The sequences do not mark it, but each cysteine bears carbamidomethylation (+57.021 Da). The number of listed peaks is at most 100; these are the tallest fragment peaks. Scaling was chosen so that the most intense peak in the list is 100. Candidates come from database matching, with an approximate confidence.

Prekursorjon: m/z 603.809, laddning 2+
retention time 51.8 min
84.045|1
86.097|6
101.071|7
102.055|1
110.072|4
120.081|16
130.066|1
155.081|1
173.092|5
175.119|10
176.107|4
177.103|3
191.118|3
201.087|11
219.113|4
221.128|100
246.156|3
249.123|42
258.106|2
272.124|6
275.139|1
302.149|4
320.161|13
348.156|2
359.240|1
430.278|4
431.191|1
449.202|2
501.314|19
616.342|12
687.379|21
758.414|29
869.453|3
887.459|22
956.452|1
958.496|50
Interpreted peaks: 175.119: y1; 246.156: y2; 359.240: y3; 430.278: y4; 501.314: y5; 616.342: y6; 687.379: y7; 758.414: y8; 887.459: y9; 958.496: y10; 249.123: b2; 320.161: b3; 449.202: b4; 869.453: y9-H2O; 302.149: b3-H2O; 431.191: b4-H2O; 221.128: a2; 173.092: int AE-CO; 191.118: int FA-CO; 201.087: int AE; 219.113: int FA; 258.106: int AAD; 272.124: int AEA; 348.156: int FAE; 84.045: imm(E-H2O); 86.097: imm(L/I); 102.055: imm(E); 120.081: imm(F)
First choice: TFAEAADAALAR
Confidence: almost certain
Matched intensity: 95% | Bond coverage: 10 of 11 | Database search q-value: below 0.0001 | Precursor neutral mass: 1205.603 Da

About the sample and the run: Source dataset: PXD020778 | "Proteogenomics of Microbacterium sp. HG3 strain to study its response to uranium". Taxonomy: Microbacterium sp. The protease used was trypsin. For these measurements the instrument was Q Exactive HF.